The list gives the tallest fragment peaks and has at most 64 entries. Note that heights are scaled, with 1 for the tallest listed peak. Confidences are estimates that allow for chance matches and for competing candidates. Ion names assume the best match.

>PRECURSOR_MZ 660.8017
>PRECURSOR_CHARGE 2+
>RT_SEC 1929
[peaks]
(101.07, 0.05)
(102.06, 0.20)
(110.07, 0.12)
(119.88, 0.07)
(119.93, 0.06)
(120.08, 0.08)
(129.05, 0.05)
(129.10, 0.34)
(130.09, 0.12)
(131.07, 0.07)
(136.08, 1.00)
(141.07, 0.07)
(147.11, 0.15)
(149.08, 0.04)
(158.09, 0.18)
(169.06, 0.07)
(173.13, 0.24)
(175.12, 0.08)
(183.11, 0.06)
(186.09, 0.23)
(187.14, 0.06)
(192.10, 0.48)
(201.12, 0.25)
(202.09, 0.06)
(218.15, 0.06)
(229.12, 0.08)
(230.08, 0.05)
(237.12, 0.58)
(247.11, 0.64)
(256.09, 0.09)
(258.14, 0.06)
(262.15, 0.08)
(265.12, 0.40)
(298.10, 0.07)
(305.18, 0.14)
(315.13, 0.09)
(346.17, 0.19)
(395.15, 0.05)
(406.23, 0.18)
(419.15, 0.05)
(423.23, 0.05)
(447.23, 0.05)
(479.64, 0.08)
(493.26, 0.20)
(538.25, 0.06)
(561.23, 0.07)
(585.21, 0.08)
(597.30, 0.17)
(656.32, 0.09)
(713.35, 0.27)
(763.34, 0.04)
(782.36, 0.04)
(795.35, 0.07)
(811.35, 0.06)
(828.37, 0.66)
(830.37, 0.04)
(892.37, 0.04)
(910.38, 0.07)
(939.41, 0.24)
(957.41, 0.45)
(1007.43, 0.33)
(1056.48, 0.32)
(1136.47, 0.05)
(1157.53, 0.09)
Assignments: y1+ (147.11), y2+ (218.15), y3+ (305.18), y4+ (406.23), y5+ (493.26), y6+ (656.32), y7+ (713.35), y8+ (828.37), y9+ (957.41), y10+ (1056.48), y11+ (1157.53), b2+ (265.12), y1-H2O+ (129.10), y1-NH3+ (130.09), y2-NH3+ (201.12), y8-NH3+ (811.35), y9-H2O+ (939.41), b2-H2O+ (247.11), b3-H2O+ (346.17), a2+ (237.12), int. VE (229.12), E immonium (102.06), Y immonium (136.08)
Sequence: YTVEN[+0.9840]GYSTSAK (firm)
Mods: deamidation on N5
Chemical formula: C57H85N13O23
Error: +0.5 ppm
Bond coverage: 11 of 11
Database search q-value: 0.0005
Species: Homo sapiens
Observed mass: 1319.589 Da

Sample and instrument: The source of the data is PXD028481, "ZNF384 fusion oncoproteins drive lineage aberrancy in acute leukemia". Organism of origin: Homo sapiens. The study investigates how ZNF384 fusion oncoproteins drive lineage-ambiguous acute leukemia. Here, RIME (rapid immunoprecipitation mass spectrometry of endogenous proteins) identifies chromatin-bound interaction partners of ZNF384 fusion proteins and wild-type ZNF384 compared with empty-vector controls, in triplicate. Proteolysis was carried out with trypsin. MS2 spectra: HCD, acquired on Q Exactive.